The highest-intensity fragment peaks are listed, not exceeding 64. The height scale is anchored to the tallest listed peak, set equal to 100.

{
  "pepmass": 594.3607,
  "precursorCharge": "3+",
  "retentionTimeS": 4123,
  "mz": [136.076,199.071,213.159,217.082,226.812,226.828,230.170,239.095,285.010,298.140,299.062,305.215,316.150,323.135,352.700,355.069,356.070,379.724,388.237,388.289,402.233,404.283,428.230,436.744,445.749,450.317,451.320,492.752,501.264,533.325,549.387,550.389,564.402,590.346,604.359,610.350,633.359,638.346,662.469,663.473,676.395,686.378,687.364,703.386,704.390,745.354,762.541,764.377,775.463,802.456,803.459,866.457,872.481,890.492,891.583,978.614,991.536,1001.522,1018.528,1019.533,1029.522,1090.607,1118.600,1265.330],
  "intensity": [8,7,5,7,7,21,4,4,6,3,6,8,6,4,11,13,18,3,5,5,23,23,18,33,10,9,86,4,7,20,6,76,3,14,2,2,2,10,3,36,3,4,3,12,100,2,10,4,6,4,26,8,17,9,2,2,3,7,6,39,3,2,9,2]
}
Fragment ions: 199.07 is internal SE-H2O | 213.16 is internal VL | 217.08 is internal SE | 298.14 is internal VSE-H2O | 305.22 is cleaved tag | 316.15 is internal VSE | 404.28 is b1 | 451.32 is y1 | 533.33 is b2 | 550.39 is y2 | 590.35 is b3 | 663.47 is y3 | 676.40 is a4 | 686.38 is b4-H2O | 687.36 is b4-NH3 | 704.39 is b4 | 762.54 is y4 | 775.46 is a5 | 803.46 is b5 | 872.48 is b6-H2O | 890.49 is b6 | 891.58 is y5 | 978.61 is y6 | 991.54 is a7 | 1001.52 is b7-H2O | 1019.53 is b7 | 1090.61 is a8 | 1118.60 is b8
Hits:
* [TMTpro]-VEGNVSEVLVK[TMTpro] (confidence 99%)
Modifications: a TMTpro tag on the N-terminus and a TMTpro tag on K11 | Elemental formula: C67[13C]14H139N15[15N]4O24 | Precursor mass error: +0.6 ppm | Explained intensity: 65% | Bonds covered: 10 of 10 | Precursor neutral mass: 1780.060 Da | Order not fixed by the main ion series: none

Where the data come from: The protease here was trypsin. Recorded on Orbitrap Fusion Lumos.